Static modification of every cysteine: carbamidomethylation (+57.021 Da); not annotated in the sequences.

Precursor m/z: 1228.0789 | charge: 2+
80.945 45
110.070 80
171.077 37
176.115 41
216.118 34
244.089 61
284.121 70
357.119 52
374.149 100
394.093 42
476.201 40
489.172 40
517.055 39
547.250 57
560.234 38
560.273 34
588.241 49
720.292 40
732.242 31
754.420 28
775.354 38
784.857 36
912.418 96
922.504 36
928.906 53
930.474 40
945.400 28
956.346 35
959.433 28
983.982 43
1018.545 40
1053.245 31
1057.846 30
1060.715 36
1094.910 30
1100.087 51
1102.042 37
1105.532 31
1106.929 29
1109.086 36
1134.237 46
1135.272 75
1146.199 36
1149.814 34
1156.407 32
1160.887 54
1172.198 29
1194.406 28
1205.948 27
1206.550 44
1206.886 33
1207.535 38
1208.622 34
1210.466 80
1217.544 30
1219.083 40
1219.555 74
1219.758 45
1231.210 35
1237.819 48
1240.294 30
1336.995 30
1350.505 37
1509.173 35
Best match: (+43.01)-MAQDVDLESLVDAIHEVADEGR (confidence 40%); alternatively anything else (confidence 60%)
Observed mass: 2454.143 Da
Marked peaks: imm(H) 110.070 | b3-NH3 357.119 | b3 374.149 | y4 476.201 | b4 489.172 | y5 547.250 | b5 588.241 | y7 775.354 | y8 912.418 | b8 945.400 | y18^2+ 983.982 | y20^2+ 1105.532 | precursor-H2O^2+ 1219.083 | precursor-NH3^2+ 1219.555

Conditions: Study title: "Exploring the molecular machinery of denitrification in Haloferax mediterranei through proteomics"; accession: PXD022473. The sample was sourced from Haloferax mediterranei ATCC 33500. The peptides result from digestion with trypsin. Dissociation method: CID.